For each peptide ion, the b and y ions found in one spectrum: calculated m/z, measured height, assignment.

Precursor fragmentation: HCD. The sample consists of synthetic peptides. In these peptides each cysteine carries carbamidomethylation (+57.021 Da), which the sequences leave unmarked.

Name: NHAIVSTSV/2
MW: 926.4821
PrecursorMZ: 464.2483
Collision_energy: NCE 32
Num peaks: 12
118.086 45 y1
205.118 73 y2
252.109 59 b2
306.166 2 y3
311.669 4 b6^2+
323.146 89 b3
407.227 14 y8^2+
436.230 100 b4
535.299 65 b5
622.331 15 b6
723.378 5 b7
810.410 4 b8

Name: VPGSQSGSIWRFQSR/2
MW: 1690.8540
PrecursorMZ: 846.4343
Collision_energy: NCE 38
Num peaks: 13
175.119 45 y1
197.128 12 b2
262.151 12 y2
390.210 8 y3
537.278 21 y4
540.291 6 y8^2+
612.318 5 y10^2+
676.347 25 y11^2+
719.863 6 y12^2+
748.374 13 y13^2+
796.900 100 y14^2+
1223.628 7 y10
1517.750 6 b14

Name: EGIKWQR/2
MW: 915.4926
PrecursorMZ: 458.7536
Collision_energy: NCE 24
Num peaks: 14
175.119 16 y1
187.071 13 b2
300.155 6 b3
303.178 25 y2
309.180 32 y4^2+
365.722 17 y5^2+
394.232 75 y6^2+
428.250 1 b4
489.257 100 y3
614.330 3 b5
617.352 51 y4
730.436 6 y5
742.388 4 b6
787.457 2 y6

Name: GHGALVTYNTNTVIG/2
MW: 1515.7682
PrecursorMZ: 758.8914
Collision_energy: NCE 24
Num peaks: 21
189.123 40 y2
195.088 8 b2
252.109 2 b3
288.192 6 y3
323.146 4 b4
436.230 9 b5
507.754 3 b10^2+
535.299 30 b6
564.775 6 b11^2+
615.299 100 b12^2+
636.346 10 b7
664.833 40 b13^2+
718.373 3 y7
721.375 30 b14^2+
730.381 4 y14^2+
799.410 11 b8
913.453 11 b9
1014.500 12 b10
1128.543 7 b11
1229.591 20 b12
1328.659 39 b13

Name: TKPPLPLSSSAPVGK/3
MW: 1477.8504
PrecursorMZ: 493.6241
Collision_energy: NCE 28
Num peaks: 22
147.113 12 y1
204.134 14 y2
230.150 26 b2
269.173 4 b5^2+
317.700 58 b6^2+
323.182 7 y7^2+
327.203 3 b3
366.698 4 y8^2+
374.242 20 b7^2+
400.255 35 y4
417.758 4 b8^2+
424.255 11 b4
471.293 13 y5
471.766 60 y10^2+
537.340 37 b5
558.325 30 y6
625.361 95 y13^2+
645.357 37 y7
732.389 100 y8
747.476 8 b7
845.473 21 y9
942.525 14 y10

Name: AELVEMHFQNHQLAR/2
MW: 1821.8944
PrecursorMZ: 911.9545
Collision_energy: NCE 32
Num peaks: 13
175.119 44 y1
201.087 74 b2
314.171 72 b3
487.299 23 y4
542.282 25 b5
575.797 57 y9^2+
738.401 22 y6
866.459 48 y7
1013.528 100 y8
1150.586 72 y9
1281.627 59 y10
1410.670 65 y11
1509.738 24 y12

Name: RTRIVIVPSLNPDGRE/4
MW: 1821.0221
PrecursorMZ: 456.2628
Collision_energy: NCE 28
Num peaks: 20
148.060 1 y1
287.135 36 y5^2+
304.162 1 y2
312.543 1 b8^3+
341.554 1 b9^3+
344.156 3 y6^2+
361.183 17 y3
370.250 3 b6^2+
419.785 25 b7^2+
444.215 2 y8^2+
468.311 2 b8^2+
476.210 12 y4
511.827 100 b9^2+
568.369 53 b10^2+
573.263 56 y5
625.391 25 b11^2+
687.306 6 y6
800.390 1 y7
838.562 1 b7
1022.647 1 b9

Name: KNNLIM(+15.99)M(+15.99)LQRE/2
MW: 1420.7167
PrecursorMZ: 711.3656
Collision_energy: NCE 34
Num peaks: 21
148.060 36 y1
243.145 91 b2
304.162 75 y2
357.188 78 b3
365.699 5 b6^2+
420.191 4 y6^2+
432.220 68 y3
470.272 100 b4
476.733 4 y7^2+
545.304 70 y4
583.356 77 b5
637.839 16 b10^2+
692.340 45 y5
730.392 12 b6
839.375 81 y6
877.427 5 b7
952.459 65 y7
990.511 6 b8
1065.543 21 y8
1179.586 27 y9
1293.629 28 y10